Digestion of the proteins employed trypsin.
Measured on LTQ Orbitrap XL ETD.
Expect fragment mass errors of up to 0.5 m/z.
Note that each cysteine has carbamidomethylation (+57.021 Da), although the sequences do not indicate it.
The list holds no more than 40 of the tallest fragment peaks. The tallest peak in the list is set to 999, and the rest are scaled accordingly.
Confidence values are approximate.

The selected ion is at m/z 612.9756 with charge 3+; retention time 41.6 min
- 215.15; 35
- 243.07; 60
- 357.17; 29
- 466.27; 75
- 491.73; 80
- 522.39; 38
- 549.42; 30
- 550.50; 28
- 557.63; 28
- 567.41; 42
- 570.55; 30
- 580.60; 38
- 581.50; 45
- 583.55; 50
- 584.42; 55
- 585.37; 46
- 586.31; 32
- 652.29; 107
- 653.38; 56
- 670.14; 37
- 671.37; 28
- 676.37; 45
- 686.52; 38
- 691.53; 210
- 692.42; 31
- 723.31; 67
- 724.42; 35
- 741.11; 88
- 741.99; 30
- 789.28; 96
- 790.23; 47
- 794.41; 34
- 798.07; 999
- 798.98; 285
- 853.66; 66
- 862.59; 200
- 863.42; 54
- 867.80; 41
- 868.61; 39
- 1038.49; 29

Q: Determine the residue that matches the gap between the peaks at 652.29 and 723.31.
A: A gap of 71.02 fits alanine (A), residue mass 71.04.

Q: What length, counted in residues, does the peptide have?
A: Residue count: 16.

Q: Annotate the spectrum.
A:
m/z 466.27: y(4)
m/z 652.29: y(5)
m/z 723.31: y(6)
m/z 794.41: y(7)
m/z 1038.49: y(9)
m/z 691.53: y(12)(2+)
m/z 741.11: y(13)(2+)
m/z 798.07: y(14)(2+)
m/z 862.59: y(15)(2+)
m/z 243.07: b(2)
m/z 357.17: b(3)
m/z 522.39: b(9)(2+)
m/z 557.63: b(10)(2+)
m/z 686.52: b(12)(2+)
m/z 215.15: a(2)
m/z 789.28: y(14)-17(2+) or y(14)-18(2+)
m/z 653.38: y(5) iso1
m/z 724.42: y(6) iso1

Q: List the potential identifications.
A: IENVNTKEDAAWYVGK (prob. 0.99)

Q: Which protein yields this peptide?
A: Ribosomal protein L35A, putative (Tc00.1047053506559.470, Q4E581), residues 63 to 78.

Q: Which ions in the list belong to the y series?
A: y4, y5, y6, y7, y9, y12, y13, y14 and y15.

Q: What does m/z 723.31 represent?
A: Assignment for m/z 723.31: y(6), i.e. the last 6 residues (AWYVGK), charge 1+.

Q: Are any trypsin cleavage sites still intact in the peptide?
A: The count is 1, after K7.